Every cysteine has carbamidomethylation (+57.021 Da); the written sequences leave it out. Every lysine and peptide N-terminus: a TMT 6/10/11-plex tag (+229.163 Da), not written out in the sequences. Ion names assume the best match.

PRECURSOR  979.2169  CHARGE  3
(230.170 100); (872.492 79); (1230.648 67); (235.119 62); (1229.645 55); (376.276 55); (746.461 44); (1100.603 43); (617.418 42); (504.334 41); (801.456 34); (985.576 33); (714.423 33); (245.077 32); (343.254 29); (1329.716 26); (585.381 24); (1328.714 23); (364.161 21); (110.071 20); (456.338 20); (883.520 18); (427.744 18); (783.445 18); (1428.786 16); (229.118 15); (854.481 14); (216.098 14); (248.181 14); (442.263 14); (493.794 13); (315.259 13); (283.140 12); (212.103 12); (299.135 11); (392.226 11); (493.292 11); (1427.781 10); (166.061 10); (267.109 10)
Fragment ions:
* 376.28 = y(1)
* 504.33 = y(2)
* 617.42 = y(3)
* 746.46 = y(4)
* 883.52 = y(5)
* 442.26 = y(5)++
* 343.25 = b(1)
* 456.34 = b(2)
* 585.38 = b(3)
* 714.42 = b(4)
* 801.46 = b(5)
* 872.49 = b(6)
* 985.58 = b(7)
* 1100.60 = b(8)
* 1229.65 = b(9)
* 1328.71 = b(10)
* 1427.78 = b(11)
* 783.45 = b(5)-H2O
* 854.48 = b(6)-H2O
* 315.26 = a(1)
* 216.10 = int TN
* 229.12 = int ID
* 235.12 = int PH
* 245.08 = int DE
* 267.11 = int HE
* 364.16 = int PHE
* 110.07 = immonium H
* 230.17 = cleaved tag
* 1230.65 = b(9) isotope
* 1329.72 = b(10) isotope
* 1428.79 = b(11) isotope
Match: LIEESAIDEVVVTNTIPHEIQK
Probability correct: 0.99
Other candidates: none in contention
Formula: C125[13C]8H221N29[15N]2O42 | Backbone bonds with an ion: 16 of 21 | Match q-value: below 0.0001 | Order not fixed by the main ion series: V12-P17

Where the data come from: Species sampled: Mus musculus. The protein sample was treated with trypsin for digestion. MS instrument: Orbitrap Eclipse | fragmentation: HCD.